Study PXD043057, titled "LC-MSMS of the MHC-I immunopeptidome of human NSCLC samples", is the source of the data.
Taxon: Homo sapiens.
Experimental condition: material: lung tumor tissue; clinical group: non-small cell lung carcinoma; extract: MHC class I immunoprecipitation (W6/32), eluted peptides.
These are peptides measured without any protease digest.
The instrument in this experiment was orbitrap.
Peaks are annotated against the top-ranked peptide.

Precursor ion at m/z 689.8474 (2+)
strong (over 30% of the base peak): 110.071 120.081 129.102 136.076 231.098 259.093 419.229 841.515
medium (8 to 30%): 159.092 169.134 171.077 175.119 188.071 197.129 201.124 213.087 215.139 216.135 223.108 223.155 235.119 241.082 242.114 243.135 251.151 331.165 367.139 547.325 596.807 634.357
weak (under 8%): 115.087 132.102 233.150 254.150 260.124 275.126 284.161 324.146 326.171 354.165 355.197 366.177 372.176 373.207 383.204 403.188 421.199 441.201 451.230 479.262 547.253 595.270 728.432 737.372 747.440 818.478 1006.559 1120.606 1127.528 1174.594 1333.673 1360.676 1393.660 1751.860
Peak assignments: {"y5+": 737.372, "y7+ +RL": 1006.559, "y8+ +N": 1120.606, "b2+ +EE": 259.093, "b9+": 1174.594, "b2-H2O+": 241.082, "a2+": 231.098, "F immonium": 120.081, "W immonium": 159.092}
Assignment: EENRLFTQRW
Certainty: 0.90
Chemical formula: C61H91N19O18 | Mass error: +0.9 ppm | Matched intensity: 21% | Bond coverage: 4 of 9 | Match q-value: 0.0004 | Protein match: Spindle and centriole-associated protein 1 (SPICE1, Q8N0Z3) | Measured neutral mass: 1377.680 Da | Stretches of unproven order: R4-L5, F6-R9